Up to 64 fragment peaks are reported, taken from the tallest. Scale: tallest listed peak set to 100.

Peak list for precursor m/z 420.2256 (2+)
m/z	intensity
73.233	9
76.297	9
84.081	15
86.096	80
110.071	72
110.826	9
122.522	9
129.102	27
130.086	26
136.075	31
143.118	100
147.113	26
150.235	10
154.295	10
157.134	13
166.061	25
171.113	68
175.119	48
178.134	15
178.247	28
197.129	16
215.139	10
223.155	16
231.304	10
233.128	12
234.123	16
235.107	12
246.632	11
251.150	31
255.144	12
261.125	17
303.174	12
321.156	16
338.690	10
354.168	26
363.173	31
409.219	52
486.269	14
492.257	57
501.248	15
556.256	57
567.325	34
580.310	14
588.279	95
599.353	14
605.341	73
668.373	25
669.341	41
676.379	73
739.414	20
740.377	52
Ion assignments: Imm-L/I at 86.096, Imm-Y at 136.075, a2 at 143.118, b2 at 171.113, y1 at 175.119, y3 at 409.219, y4-CH4SO at 492.257, y4 at 556.256, y5-CH4SO at 605.341, y5 at 669.341, y6-CH4SO at 676.379, y6 at 740.377
Suggested sequence: VALM[Oxidation]YAR
Est. probability: 0.99
Modified residues: oxidation on M4 | Molecular formula: C37H62N10O10S | Error: -0.6 ppm | Bonds covered: 5 of 6 | Order not fixed by the main ion series: Y5-A6

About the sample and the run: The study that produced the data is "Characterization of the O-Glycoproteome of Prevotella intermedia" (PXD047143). The sample originates from Prevotella intermedia ATCC 25611 = DSM 20706. Sample details: strain: ATCC 25611. Protease: trypsin. Acquisition instrument: Orbitrap Fusion Lumos.